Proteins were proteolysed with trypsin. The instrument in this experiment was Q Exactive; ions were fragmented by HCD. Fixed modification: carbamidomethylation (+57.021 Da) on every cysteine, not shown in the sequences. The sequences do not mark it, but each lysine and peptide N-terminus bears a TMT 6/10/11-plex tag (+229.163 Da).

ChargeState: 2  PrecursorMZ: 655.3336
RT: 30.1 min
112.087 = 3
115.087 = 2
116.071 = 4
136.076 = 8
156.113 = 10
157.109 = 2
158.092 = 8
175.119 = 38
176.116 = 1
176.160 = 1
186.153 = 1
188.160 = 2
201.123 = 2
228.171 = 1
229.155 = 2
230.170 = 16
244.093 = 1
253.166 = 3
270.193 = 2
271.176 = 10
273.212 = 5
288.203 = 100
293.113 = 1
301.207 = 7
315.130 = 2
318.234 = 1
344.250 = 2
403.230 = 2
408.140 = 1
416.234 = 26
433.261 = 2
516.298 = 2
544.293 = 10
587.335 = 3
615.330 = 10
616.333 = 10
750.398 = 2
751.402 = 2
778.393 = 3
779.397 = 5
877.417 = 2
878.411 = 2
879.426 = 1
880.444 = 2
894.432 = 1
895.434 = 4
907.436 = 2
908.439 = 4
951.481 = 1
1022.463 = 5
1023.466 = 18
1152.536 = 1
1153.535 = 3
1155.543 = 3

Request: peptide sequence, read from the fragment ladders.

A precursor at m/z 655.3336 with charge 2+ means a neutral mass of 1308.653 Da.

The y series is read from the C-terminus and starts from water plus a proton (19.018):
y1 175.119: +156.101 = R
y2 288.203: +113.084 = L/I
y3 403.230: +115.027 = D
y(n) 894.432: +491.202 = an open gap
Spacing between the final y ion and MH+: 415.23 = a mass that would fit W, or A + D, or E + G, after taking off the terminal +229.16

Here is the b series, read from the N-terminus and starting from a proton (1.007):
b1 301.207: +300.200 = A with the terminal +229.16
b2 416.234: +115.027 = D
b3 544.293: +128.059 = Q
b4 615.330: +71.037 = A
b5 778.393: +163.063 = Y
b6 907.436: +129.043 = E
b7 1022.463: +115.027 = D
Beyond the last b ion, up to the whole peptide (MH+, less water): 269.19 = a mass that would fit L/I + R

Match: ADQAYEDIR, calculated mass 1308.651 Da. The mass differences alone cannot distinguish L from I.

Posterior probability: 0.99
Interpreted peaks: 175.119 [y1] | 288.203 [y2] | 403.230 [y3] | 894.432 [y7] | 301.207 [b1] | 416.234 [b2] | 544.293 [b3] | 615.330 [b4] | 778.393 [b5] | 907.436 [b6] | 1022.463 [b7] | 157.109 [y1-H2O] | 158.092 [y1-NH3] | 270.193 [y2-H2O] | 271.176 [y2-NH3] | 273.212 [a1] | 516.298 [a3] | 587.335 [a4] | 750.398 [a5] | 244.093 [internal DQ] | 293.113 [internal YE] | 315.130 [internal DQA] | 408.140 [internal YED] | 112.087 [imm R-NH3] | 136.076 [imm Y] | 230.170 [tag ion]